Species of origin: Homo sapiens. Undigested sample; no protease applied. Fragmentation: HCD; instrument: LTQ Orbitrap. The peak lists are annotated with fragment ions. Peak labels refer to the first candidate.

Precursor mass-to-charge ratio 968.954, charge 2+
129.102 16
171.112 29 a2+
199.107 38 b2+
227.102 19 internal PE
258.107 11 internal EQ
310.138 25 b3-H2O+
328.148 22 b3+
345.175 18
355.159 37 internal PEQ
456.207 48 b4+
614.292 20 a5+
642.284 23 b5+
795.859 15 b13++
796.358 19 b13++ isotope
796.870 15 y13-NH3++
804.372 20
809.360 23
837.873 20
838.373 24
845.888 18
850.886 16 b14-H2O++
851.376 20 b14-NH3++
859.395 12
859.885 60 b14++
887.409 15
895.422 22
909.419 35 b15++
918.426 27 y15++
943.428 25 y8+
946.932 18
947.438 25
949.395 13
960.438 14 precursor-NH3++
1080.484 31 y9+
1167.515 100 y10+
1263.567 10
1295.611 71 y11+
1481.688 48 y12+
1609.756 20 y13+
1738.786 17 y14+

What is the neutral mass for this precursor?
1935.893 Da, from (m/z − 1.00728) × 2.

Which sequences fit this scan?
TPEQWKSHRSYSCQVT (99%)

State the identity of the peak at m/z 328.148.
The signal at m/z 328.148 is annotated b3+: the first 3 residues (TPE), charge 1+.